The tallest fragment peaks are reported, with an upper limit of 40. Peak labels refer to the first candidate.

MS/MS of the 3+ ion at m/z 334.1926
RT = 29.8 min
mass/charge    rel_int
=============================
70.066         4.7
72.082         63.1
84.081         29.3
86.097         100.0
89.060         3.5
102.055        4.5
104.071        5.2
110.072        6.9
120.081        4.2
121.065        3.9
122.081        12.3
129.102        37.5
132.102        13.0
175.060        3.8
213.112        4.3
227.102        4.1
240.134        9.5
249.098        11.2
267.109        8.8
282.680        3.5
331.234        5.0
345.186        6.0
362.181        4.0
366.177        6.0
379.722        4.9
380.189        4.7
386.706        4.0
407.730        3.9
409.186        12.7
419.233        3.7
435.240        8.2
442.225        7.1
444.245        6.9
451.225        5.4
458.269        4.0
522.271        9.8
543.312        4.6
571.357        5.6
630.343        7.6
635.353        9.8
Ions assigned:
- imm(L/I), 86.097
- imm(K-NH3), 84.081
- y1+, 132.102
- b8++, 435.240
- y6+, 630.343
- y8++, 444.245
- y3+, 331.234
- y7++, 379.722
- imm(P), 70.066
- y5+, 543.312
- imm(E), 102.055
- b7-H2O++, 362.181
Matches: {"IEKSPDAKI": "very high"}
Modifications: none
Molecular formula: C44H77N11O15
Theoretical neutral mass: 999.5601 Da
Error: -4.1 ppm
Explained intensity: 42%
From protein: Transformation/transcription domain-associated protein (TRRAP, Q9Y4A5)
Location: 2355-2363
Organism: Homo sapiens
Observed mass: 999.556 Da

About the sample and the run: Sample organism: Homo sapiens. Recorded for this sample: strain: HMy2.C1R transfected with HLA-B*40:02; material: B lymphoblastoid cells; extract: HLA class I-bound peptides (W6/32 immunoaffinity, acid elution). Protease: none. Fragmentation: HCD; instrument: Q Exactive.